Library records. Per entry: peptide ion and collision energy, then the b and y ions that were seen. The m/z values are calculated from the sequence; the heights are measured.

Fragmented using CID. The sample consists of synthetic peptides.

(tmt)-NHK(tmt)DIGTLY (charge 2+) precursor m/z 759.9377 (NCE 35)
* 344.213; 4 [b1+]
* 453.234; 2 [y4+]
* 477.282; 100 [b4++]
* 481.272; 3 [b2+]
* 519.805; 3 [y7++]
* 533.824; 23 [b5++]
* 562.335; 9 [b6++]
* 566.318; 3 [y5+]
* 588.335; 2 [y8++]
* 612.859; 27 [b7++]
* 669.401; 59 [b8++]
* 681.345; 3 [y6+]
* 838.530; 2 [b3+]
* 953.557; 11 [b4+]
* 1038.603; 5 [y7+]
* 1066.641; 2 [b5+]
* 1175.662; 5 [y8+]

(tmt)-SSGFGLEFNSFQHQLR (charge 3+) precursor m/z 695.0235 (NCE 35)
* 277.164; 9 [y4++]
* 288.203; 14 [y2+]
* 317.202; 5 [b1+]
* 341.193; 2 [y5++]
* 404.234; 5 [b2+]
* 414.727; 11 [y6++]
* 416.262; 23 [y3+]
* 458.243; 20 [y7++]
* 461.256; 16 [b3+]
* 515.265; 12 [y8++]
* 553.320; 57 [y4+]
* 588.799; 36 [y9++]
* 608.324; 25 [b4+]
* 653.320; 25 [y10++]
* 665.346; 75 [b5+]
* 681.379; 54 [y5+]
* 738.373; 5 [y12++]
* 778.430; 55 [b6+]
* 811.907; 18 [y13++]
* 828.448; 38 [y6+]
* 834.404; 16 [b13++]
* 840.418; 12 [y14++]
* 883.934; 5 [y15++]
* 898.434; 36 [b14++]
* 907.472; 100 [b7+]
* 915.480; 36 [y7+]
* 954.976; 32 [b15++]
* 1029.522; 32 [y8+]
* 1054.541; 20 [b8+]
* 1168.584; 9 [b9+]
* 1176.591; 12 [y9+]
* 1255.616; 5 [b10+]
* 1305.633; 2 [y10+]
* 1402.684; 2 [b11+]
* 1530.743; 4 [b12+]

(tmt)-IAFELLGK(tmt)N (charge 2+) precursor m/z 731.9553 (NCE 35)
* 343.254; 40 [b1+]
* 387.258; 1 [y5++]
* 414.291; 35 [b2+]
* 490.319; 9 [y2+]
* 547.340; 53 [y3+]
* 560.832; 1 [y8++]
* 561.360; 24 [b3+]
* 660.424; 32 [y4+]
* 665.929; 100 [b8++]
* 690.402; 56 [b4+]
* 773.508; 33 [y5+]
* 803.486; 49 [b5+]
* 902.551; 22 [y6+]
* 916.570; 53 [b6+]
* 973.592; 14 [b7+]
* 1049.619; 30 [y7+]
* 1120.656; 52 [y8+]

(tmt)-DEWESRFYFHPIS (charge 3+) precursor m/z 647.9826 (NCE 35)
* 316.187; 6 [y3+]
* 345.197; 2 [b1+]
* 474.240; 3 [b2+]
* 533.777; 4 [y8++]
* 577.293; 11 [y9++]
* 590.285; 1 [b7++]
* 600.314; 2 [y5+]
* 641.814; 1 [y10++]
* 671.817; 2 [b8++]
* 734.854; 2 [y11++]
* 745.351; 22 [b9++]
* 789.362; 8 [b4+]
* 813.881; 100 [b10++]

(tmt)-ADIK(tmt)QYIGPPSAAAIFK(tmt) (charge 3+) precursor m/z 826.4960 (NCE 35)
* 301.207; 8 [b1+]
* 354.236; 1 [y4++]
* 376.276; 55 [y1+]
* 416.234; 45 [b2+]
* 425.273; 3 [y6++]
* 443.792; 12 [b4++]
* 468.789; 4 [y7++]
* 507.821; 32 [b5++]
* 517.316; 5 [y8++]
* 523.344; 46 [y2+]
* 529.318; 12 [b3+]
* 565.842; 67 [y9++]
* 589.353; 77 [b6++]
* 594.353; 13 [y10++]
* 636.428; 44 [y3+]
* 645.895; 88 [b7++]
* 650.895; 15 [y11++]
* 674.405; 100 [b8++]
* 707.465; 49 [y4+]
* 722.932; 29 [b9++]
* 732.427; 15 [y12++]
* 771.458; 22 [b10++]
* 778.502; 64 [y5+]
* 796.456; 59 [y13++]
* 814.974; 35 [b11++]
* 849.540; 23 [y6+]
* 850.493; 46 [b12++]
* 886.576; 55 [b4+]
* 921.530; 58 [b14++]
* 936.572; 19 [y7+]
* 975.085; 15 [y14++]
* 978.072; 33 [b15++]
* 1014.635; 12 [b5+]
* 1031.627; 71 [y15++]
* 1033.624; 36 [y8+]
* 1051.606; 47 [b16++]
* 1089.140; 9 [y16++]
* 1130.677; 50 [y9+]
* 1177.698; 13 [b6+]
* 1187.699; 71 [y10+]
* 1290.782; 24 [b7+]
* 1300.783; 12 [y11+]
* 1347.804; 26 [b8+]
* 1444.856; 1 [b9+]
* 1463.846; 3 [y12+]
* 1591.905; 3 [y13+]

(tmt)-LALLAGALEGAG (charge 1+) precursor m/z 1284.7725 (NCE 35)
* 414.291; 13 [b2+]
* 527.375; 26 [b3+]
* 640.460; 40 [b4+]
* 711.497; 37 [b5+]
* 768.518; 35 [b6+]
* 839.555; 66 [b7+]
* 952.639; 57 [b8+]
* 1081.682; 100 [b9+]
* 1138.703; 46 [b10+]
* 1209.740; 99 [b11+]

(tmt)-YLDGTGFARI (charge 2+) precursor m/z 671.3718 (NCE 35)
* 393.234; 10 [b1+]
* 506.309; 7 [y4+]
* 563.330; 2 [y5+]
* 605.825; 21 [b9++]
* 621.345; 100 [b3+]
* 721.399; 98 [y7+]
* 779.414; 4 [b5+]
* 836.426; 21 [y8+]
* 949.510; 11 [y9+]
* 983.504; 6 [b7+]
* 1054.541; 7 [b8+]

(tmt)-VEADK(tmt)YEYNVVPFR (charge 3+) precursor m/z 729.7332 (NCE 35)
* 322.187; 1 [y2+]
* 329.239; 11 [b1+]
* 419.240; 23 [y3+]
* 447.745; 2 [y7++]
* 458.281; 19 [b2+]
* 501.305; 12 [b5++]
* 518.309; 9 [y4+]
* 529.318; 5 [b3+]
* 582.837; 17 [b6++]
* 593.798; 2 [y9++]
* 617.377; 10 [y5+]
* 644.345; 79 [b4+]
* 647.358; 62 [b7++]
* 772.427; 97 [y10++]
* 785.911; 36 [b9++]
* 829.941; 10 [y11++]
* 835.445; 79 [b10++]
* 865.459; 29 [y12++]
* 884.980; 100 [b11++]
* 894.483; 23 [y7+]
* 929.980; 18 [y13++]
* 933.506; 3 [b12++]
* 1001.603; 2 [b5+]
* 1007.040; 25 [b13++]
* 1023.526; 6 [y8+]
* 1186.589; 5 [y9+]
* 1768.952; 1 [b11+]

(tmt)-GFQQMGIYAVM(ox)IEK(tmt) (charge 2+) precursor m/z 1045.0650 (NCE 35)
* 376.276; 75 [y1+]
* 434.260; 21 [b2+]
* 505.318; 58 [y2+]
* 562.319; 47 [b3+]
* 606.349; 1 [y8++]
* 618.402; 45 [y3+]
* 634.860; 1 [y9++]
* 690.377; 90 [b4+]
* 700.380; 3 [y10++]
* 764.409; 2 [y11++]
* 765.438; 22 [y4+]
* 821.418; 63 [b5+]
* 828.439; 2 [y12++]
* 864.506; 15 [y5+]
* 878.439; 60 [b6+]
* 901.973; 4 [y13++]
* 935.543; 40 [y6+]
* 991.523; 100 [b7+]
* 1098.607; 38 [y7+]
* 1154.587; 64 [b8+]
* 1211.691; 7 [y8+]
* 1225.624; 58 [b9+]
* 1268.712; 27 [y9+]
* 1324.692; 79 [b10+]
* 1399.753; 16 [y10+]
* 1471.728; 11 [b11+]
* 1527.811; 7 [y11+]
* 1584.812; 11 [b12+]
* 1655.870; 5 [y12+]
* 1713.854; 13 [b13+]

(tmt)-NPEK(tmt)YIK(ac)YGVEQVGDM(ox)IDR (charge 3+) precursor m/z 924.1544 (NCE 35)
* 290.146; 2 [y2+]
* 344.213; 17 [b1+]
* 403.230; 2 [y3+]
* 441.266; 2 [b2+]
* 464.287; 10 [b4++]
* 475.224; 1 [y8++]
* 539.745; 2 [y9++]
* 545.818; 43 [b5++]
* 550.265; 19 [y4+]
* 570.308; 9 [b3+]
* 589.280; 6 [y10++]
* 602.361; 59 [b6++]
* 617.790; 1 [y11++]
* 665.292; 7 [y5+]
* 687.413; 98 [b7++]
* 699.322; 2 [y12++]
* 722.314; 28 [y6+]
* 768.945; 100 [b8++]
* 784.375; 7 [y13++]
* 797.456; 56 [b9++]
* 821.382; 15 [y7+]
* 846.990; 87 [b10++]
* 911.511; 29 [b11++]
* 927.566; 4 [b4+]
* 949.441; 9 [y8+]
* 975.540; 75 [b12++]
* 1025.075; 56 [b13++]
* 1053.585; 15 [b14++]
* 1078.483; 22 [y9+]
* 1090.630; 11 [b5+]
* 1101.077; 7 [y16++]
* 1111.099; 94 [b15++]
* 1165.599; 2 [y17++]
* 1177.552; 9 [y10+]
* 1184.617; 7 [b16++]
* 1203.714; 17 [b6+]
* 1214.125; 22 [y18++]
* 1234.573; 25 [y11+]
* 1241.159; 3 [b17++]
* 1298.672; 42 [b18++]
* 1373.819; 14 [b7+]
* 1397.637; 16 [y12+]
* 1536.883; 6 [b8+]
* 1567.742; 8 [y13+]
* 1593.904; 2 [b9+]
* 1680.826; 2 [y14+]
* 1692.973; 9 [b10+]
* 1822.015; 1 [b11+]
* 1843.890; 1 [y15+]

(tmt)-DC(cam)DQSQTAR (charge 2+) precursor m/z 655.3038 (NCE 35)
* 246.156; 2 [y2+]
* 345.197; 15 [b1+]
* 347.204; 3 [y3+]
* 475.262; 2 [y4+]
* 483.209; 1 [y8++]
* 505.228; 6 [b2+]
* 562.294; 6 [y5+]
* 620.255; 100 [b3+]
* 690.353; 84 [y6+]
* 748.313; 12 [b4+]
* 805.380; 8 [y7+]
* 835.345; 8 [b5+]
* 963.404; 9 [b6+]
* 965.411; 20 [y8+]
* 1064.452; 6 [b7+]
* 1135.489; 10 [b8+]

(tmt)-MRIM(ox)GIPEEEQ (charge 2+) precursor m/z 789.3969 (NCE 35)
* 361.211; 2 [b1+]
* 417.730; 1 [b5++]
* 517.312; 2 [b2+]
* 522.798; 3 [b7++]
* 587.320; 17 [b8++]
* 630.396; 4 [b3+]
* 631.257; 73 [y5+]
* 651.841; 28 [b9++]
* 716.362; 100 [b10++]
* 744.341; 3 [y6+]
* 777.431; 4 [b4+]
* 834.453; 4 [b5+]
* 947.537; 75 [b6+]
* 948.398; 25 [y8+]
* 1173.632; 4 [b8+]
* 1217.583; 2 [y10+]
* 1302.675; 6 [b9+]
* 1431.717; 5 [b10+]

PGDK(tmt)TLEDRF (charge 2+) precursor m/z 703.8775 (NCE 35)
* 270.108; 1 [b3+]
* 322.187; 25 [y2+]
* 437.214; 21 [y3+]
* 485.774; 4 [b7++]
* 543.287; 4 [b8++]
* 566.257; 2 [y4+]
* 569.327; 100 [y7++]
* 621.338; 32 [b9++]
* 626.840; 12 [y8++]
* 627.366; 9 [b4+]
* 655.351; 6 [y9++]
* 679.341; 3 [y5+]
* 728.414; 3 [b5+]
* 780.389; 3 [y6+]
* 841.498; 4 [b6+]
* 970.541; 28 [b7+]
* 1085.568; 36 [b8+]
* 1252.673; 7 [y8+]

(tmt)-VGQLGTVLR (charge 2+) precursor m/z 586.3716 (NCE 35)
* 175.119; 24 [y1+]
* 244.663; 1 [y4++]
* 273.174; 5 [y5++]
* 288.203; 7 [y2+]
* 329.239; 30 [b1+]
* 329.716; 5 [y6++]
* 386.260; 13 [b2+]
* 387.271; 7 [y3+]
* 393.745; 11 [y7++]
* 422.256; 2 [y8++]
* 488.319; 7 [y4+]
* 514.319; 39 [b3+]
* 545.341; 41 [y5+]
* 627.403; 33 [b4+]
* 658.425; 25 [y6+]
* 684.424; 15 [b5+]
* 785.472; 42 [b6+]
* 786.483; 26 [y7+]
* 843.505; 100 [y8+]
* 884.540; 64 [b7+]
* 997.624; 90 [b8+]